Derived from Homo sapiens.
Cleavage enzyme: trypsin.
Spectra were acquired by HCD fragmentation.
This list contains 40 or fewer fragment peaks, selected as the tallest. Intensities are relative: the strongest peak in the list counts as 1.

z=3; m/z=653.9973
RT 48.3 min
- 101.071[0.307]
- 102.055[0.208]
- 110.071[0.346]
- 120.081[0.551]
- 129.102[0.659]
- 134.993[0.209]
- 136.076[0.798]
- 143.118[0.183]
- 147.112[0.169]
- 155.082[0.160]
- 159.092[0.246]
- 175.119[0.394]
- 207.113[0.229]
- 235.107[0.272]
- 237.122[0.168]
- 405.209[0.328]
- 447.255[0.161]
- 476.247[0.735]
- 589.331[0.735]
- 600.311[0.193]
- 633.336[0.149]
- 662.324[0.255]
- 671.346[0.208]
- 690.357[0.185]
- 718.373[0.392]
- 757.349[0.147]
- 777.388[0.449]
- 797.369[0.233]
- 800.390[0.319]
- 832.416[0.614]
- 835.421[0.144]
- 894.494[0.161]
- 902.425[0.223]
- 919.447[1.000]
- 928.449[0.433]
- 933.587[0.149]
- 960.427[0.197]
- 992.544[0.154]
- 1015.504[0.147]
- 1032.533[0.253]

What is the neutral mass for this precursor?
With 1.00728 as the proton mass, (m/z − 1.00728) × 3 = 1958.970 Da.

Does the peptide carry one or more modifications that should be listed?
Affirmative: carbamylation on the N-terminus.

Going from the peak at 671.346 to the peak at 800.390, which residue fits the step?
The gap equals 129.044 and corresponds to glutamate (E), which has a residue mass of 129.043.

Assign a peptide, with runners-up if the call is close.
[+43.0058]-KATQQAEQLSNELATER
Confidence: 0.99
Could also be: none found

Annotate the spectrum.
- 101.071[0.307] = immonium Q
- 102.055[0.208] = immonium E
- 110.071[0.346] = n/a
- 120.081[0.551] = n/a
- 129.102[0.659] = n/a
- 134.993[0.209] = n/a
- 136.076[0.798] = n/a
- 143.118[0.183] = n/a
- 147.112[0.169] = n/a
- 155.082[0.160] = n/a
- 159.092[0.246] = n/a
- 175.119[0.394] = y1+
- 207.113[0.229] = n/a
- 235.107[0.272] = n/a
- 237.122[0.168] = n/a
- 405.209[0.328] = y3+
- 447.255[0.161] = n/a
- 476.247[0.735] = y4+
- 589.331[0.735] = y5+
- 600.311[0.193] = b5+
- 633.336[0.149] = n/a
- 662.324[0.255] = n/a
- 671.346[0.208] = b6+
- 690.357[0.185] = n/a
- 718.373[0.392] = y6+
- 757.349[0.147] = n/a
- 777.388[0.449] = n/a
- 797.369[0.233] = n/a
- 800.390[0.319] = b7+
- 832.416[0.614] = y7+
- 835.421[0.144] = n/a
- 894.494[0.161] = n/a
- 902.425[0.223] = y8-NH3+
- 919.447[1.000] = y8+
- 928.449[0.433] = b8+
- 933.587[0.149] = n/a
- 960.427[0.197] = n/a
- 992.544[0.154] = n/a
- 1015.504[0.147] = y9-NH3+
- 1032.533[0.253] = y9+

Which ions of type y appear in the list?
y1, y3, y4, y5, y6, y7, y8 and y9.

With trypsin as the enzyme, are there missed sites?
Count: 1. Location: after K1.